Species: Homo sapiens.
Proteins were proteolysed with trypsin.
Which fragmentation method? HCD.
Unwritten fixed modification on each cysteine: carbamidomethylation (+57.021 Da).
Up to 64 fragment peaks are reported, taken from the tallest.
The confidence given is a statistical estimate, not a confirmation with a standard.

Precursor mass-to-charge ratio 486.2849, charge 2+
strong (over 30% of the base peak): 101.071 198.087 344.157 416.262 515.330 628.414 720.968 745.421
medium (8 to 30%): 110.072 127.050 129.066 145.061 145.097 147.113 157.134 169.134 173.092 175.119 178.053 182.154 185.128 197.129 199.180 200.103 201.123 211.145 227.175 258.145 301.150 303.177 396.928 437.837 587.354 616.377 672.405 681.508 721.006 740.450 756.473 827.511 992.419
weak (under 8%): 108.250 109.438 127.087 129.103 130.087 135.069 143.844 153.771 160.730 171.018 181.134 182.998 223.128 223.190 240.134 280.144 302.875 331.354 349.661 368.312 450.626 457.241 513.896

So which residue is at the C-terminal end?
The residue is arginine (R).

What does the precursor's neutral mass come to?
It is 970.555 Da, since (m/z − 1.00728) × 2 gives that value.

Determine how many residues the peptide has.
The peptide has 8 residues.

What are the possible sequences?
(carb)-TAQLVLQR
Probability: 99%

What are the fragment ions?
y1 (175.12), y2 (303.18), y3 (416.26), y4 (515.33), y5 (628.41), y6 (756.47), y7 (827.51), b1 (145.06), b3 (344.16), b4 (457.24), b2-H2O (198.09), internal AQ (200.10), immonium Q (101.07)

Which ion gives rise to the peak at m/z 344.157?
At m/z 344.157: b3, corresponding to the first 3 residues (TAQ), charge 1+.

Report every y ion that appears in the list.
y1, y2, y3, y4, y5, y6 and y7.

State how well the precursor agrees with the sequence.
The m/z should be 486.2853 in theory, so the error is -0.8 ppm.

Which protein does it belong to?
Structure-specific endonuclease subunit SLX4 (SLX4, Q8IY92), residues 205 to 212.